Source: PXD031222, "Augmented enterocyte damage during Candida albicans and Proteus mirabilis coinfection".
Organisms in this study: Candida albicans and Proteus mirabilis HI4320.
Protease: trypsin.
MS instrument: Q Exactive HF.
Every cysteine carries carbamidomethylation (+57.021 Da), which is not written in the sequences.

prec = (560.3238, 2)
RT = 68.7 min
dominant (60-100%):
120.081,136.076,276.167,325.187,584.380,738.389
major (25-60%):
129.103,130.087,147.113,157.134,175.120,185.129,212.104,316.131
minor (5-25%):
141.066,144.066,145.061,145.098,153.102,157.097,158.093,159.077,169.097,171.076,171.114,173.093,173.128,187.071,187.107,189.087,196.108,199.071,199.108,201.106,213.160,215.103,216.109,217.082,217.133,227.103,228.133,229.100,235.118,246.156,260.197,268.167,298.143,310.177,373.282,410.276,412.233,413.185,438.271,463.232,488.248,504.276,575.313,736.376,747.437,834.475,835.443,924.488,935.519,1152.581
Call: IATSYPNLLK
Confidence: near certain, 99%
Calculated mass: 1118.6336 Da
Mass error: -0.5 ppm
Share of listed intensity explained: 38%
Cleavages seen: 7 of 9
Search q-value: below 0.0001
Protein: ATP phosphoribosyltransferase (hisG, B4ET04)
Location: 127-136
Taxon: Proteus mirabilis
Residues whose order the peaks leave open: I1-A2, P6-N7
Identified fragments: 584.38 = y5 | 325.19 = PNL internal | 136.08 = immonium Y | 157.13 = a2 | 129.10 = y1-18 | 147.11 = y1 | 185.13 = b2 | 130.09 = y1-17 | 438.27 = PNLL internal | 260.20 = y2 | 747.44 = y6 | 935.52 = y8 | 834.48 = y7 | 488.25 = YPNL internal | 268.17 = b3-18 | 373.28 = y3